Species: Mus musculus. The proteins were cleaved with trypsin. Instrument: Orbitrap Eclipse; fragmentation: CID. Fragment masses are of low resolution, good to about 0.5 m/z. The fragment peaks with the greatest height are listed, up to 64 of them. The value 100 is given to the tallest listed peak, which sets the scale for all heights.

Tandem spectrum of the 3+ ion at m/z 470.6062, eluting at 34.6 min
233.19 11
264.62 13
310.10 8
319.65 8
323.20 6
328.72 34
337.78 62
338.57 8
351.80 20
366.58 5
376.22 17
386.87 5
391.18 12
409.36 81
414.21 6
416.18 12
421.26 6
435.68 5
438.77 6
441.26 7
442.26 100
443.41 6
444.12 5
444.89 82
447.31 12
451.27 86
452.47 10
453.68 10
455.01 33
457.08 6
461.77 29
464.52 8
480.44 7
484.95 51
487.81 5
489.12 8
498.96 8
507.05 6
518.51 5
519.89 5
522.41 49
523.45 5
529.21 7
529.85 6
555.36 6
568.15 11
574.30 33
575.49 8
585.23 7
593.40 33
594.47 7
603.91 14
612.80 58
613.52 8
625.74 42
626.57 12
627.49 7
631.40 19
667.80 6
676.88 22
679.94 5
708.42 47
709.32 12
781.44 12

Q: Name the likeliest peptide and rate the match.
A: (tmtpro)-HPYDAAK(tmtpro) - firm, 98%

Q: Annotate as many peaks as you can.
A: 351.80 [b3++] | 409.36 [b4++] | 414.21 [a1] | 442.26 [b1] | 443.41 [b1 isotope] | 444.89 [b5++] | 451.27 [y1] | 484.95 [y6++] | 522.41 [y2] | 523.45 [y2 isotope] | 593.40 [y3] | 594.47 [y3 isotope] | 708.42 [y4] | 709.32 [y4 isotope]

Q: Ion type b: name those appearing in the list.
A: b1, b3, b4 and b5.

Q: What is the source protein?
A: V-type proton ATPase subunit F (Atp6v1f, Q9D1K2), residues 96 to 102.